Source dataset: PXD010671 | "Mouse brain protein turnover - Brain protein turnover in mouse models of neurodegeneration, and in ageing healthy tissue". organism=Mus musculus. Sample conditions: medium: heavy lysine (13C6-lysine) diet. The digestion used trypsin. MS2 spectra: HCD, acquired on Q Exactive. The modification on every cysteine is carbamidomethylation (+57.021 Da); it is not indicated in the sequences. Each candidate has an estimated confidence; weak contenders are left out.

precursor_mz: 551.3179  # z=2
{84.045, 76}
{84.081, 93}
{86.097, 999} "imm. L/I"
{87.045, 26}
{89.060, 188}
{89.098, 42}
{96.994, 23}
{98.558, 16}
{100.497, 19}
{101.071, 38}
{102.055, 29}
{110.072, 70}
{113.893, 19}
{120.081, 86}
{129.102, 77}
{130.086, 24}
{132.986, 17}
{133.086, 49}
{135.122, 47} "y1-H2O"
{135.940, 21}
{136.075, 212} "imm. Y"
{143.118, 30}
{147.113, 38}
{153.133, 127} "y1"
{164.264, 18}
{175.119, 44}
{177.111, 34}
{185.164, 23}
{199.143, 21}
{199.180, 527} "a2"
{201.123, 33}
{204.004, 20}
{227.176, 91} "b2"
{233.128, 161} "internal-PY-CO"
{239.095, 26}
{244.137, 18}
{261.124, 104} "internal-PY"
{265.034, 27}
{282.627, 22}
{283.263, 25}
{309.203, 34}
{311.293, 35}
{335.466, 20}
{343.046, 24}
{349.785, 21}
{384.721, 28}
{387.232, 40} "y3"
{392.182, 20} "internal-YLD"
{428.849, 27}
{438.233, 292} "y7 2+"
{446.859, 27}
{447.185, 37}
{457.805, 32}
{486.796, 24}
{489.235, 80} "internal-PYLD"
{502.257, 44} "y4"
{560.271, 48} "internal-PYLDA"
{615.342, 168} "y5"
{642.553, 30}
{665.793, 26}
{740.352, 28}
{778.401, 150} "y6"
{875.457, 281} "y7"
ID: IIPYLDAYK[+6.0201] [0.99]
Molecular formula: C48[13C]6H82N10O14
Matched intensity: 67%
Measured neutral mass: 1100.621 Da
Order taken from the database: A7-Y8